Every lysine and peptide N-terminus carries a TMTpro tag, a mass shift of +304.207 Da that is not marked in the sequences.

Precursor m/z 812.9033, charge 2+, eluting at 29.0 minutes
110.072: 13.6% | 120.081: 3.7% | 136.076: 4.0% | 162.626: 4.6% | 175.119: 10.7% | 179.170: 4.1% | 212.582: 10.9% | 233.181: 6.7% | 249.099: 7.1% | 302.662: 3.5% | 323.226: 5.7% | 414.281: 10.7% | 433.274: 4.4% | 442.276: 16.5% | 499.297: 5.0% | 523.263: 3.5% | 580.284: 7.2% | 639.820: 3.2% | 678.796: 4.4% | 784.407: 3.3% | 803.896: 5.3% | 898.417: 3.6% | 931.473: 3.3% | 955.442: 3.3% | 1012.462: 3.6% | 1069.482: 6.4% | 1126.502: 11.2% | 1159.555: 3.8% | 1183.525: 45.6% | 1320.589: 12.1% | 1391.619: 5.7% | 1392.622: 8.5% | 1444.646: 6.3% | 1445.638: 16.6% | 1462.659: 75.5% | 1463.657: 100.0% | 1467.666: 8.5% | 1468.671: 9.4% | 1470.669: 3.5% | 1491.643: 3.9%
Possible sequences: {"HGGGGGGFGGGGFGSR": 0.99}
Modified residues: only the fixed ones
Formula: C63[13C]7H102N22[15N]2O21
Error: +5.8 ppm
Share of listed intensity explained: 34%
Source protein: Keratin, type II cytoskeletal 2 epidermal (KRT2, P35908)
Position in protein: 46-61
Taxon: Homo sapiens
Residues the ladder does not order: F13-S15
Marked peaks:
imm. H	110.072
imm. F	120.081
y1	175.119
a1	414.281
b1	442.276
b2	499.297
y5	523.263
y6	580.284
b7	784.407
precursor-H2O(2+)	803.896
y10	898.417
b8	931.473
y11	955.442
y12	1012.462
y13	1069.482
y14	1126.502
b12	1159.555
y15	1183.525

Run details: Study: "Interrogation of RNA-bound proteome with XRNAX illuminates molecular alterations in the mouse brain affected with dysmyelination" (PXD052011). Material from Mus musculus was analysed. Conditions of this sample: material: whole brain. Peptides were produced with trypsin as the protease. Fragmentation was carried out by HCD, with Q Exactive HF-X as the instrument.